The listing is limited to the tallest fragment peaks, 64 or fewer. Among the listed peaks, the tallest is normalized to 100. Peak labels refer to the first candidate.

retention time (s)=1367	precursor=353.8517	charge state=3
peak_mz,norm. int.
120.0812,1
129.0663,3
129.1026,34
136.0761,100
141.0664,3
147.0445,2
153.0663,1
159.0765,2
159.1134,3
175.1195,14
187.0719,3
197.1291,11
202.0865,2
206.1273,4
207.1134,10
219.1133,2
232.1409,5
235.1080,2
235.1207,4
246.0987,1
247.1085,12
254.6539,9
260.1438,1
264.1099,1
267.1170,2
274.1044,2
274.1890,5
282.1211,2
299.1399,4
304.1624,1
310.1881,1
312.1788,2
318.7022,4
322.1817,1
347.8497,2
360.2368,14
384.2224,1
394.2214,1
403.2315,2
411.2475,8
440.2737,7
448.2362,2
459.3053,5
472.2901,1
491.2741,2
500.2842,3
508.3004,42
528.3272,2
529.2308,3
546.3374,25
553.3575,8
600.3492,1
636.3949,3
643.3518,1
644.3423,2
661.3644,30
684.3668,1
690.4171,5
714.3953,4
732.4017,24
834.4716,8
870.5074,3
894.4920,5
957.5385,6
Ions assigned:
* 175.1195 = y1 +R
* 274.1890 = y2 +V
* 411.2475 = y3 +H
* 206.1273 = y3++
* 508.3004 = y4 +P
* 254.6539 = y4++
* 636.3949 = y5 +K
* 318.7022 = y5++
* 384.2224 = y6++ +M
* 394.2214 = y3-NH3
* 491.2741 = y4-NH3
* 310.1881 = y5-NH3++
* 347.8497 = p-H2O+++
* 235.1207 = PH internal
* 260.1438 = MK internal
* 136.0761 = Y immonium
Ranking: {"EYMKPHVR": 0.99}
PTMs: none; Elemental formula: C47H74N14O12S; Matched intensity: 42%; Stretches of unproven order: E1-Y2

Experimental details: organism=Homo sapiens. Conditions of this sample: material: lung tumor tissue; clinical group: non-small cell lung carcinoma; extract: MHC class I immunoprecipitation (W6/32), eluted peptides. Keep in mind that nobody digested this sample with a protease before measuring it. The mass spectrometer was orbitrap.